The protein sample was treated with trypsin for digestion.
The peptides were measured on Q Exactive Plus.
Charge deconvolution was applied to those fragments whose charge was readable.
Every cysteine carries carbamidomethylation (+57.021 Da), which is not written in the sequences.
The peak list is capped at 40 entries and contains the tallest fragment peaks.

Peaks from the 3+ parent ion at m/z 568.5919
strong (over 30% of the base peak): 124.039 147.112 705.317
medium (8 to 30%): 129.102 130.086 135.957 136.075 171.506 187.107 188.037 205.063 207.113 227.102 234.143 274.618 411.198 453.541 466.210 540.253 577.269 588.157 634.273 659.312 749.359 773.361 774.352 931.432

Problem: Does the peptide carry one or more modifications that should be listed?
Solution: Negative.

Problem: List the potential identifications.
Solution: SVHSFTNPEAGNDNSK
Certainty: 0.99

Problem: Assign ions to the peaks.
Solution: y1-H2O 129.10, y1-NH3 130.09, y1 147.11, b2 187.11, internal PE 227.10, y2 234.14, b4 411.20, y9^2+ 466.21, b5-H2O 540.25, y6 634.27, b6 659.31, y7 705.32, b7 773.36

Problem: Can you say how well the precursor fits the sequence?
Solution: theoretical_mz=568.5922; error=-0.5 ppm.

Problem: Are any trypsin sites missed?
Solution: Missed cleavages: none.

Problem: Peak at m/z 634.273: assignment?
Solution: The signal at m/z 634.273 is annotated y6: the last 6 residues (GNDNSK), charge 1+.

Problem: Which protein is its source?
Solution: Dienelactone hydrolase (BKM63_22555, A0A1J7CJ31), residues 216 to 231; the same sequence is also encoded elsewhere (other genes: 1).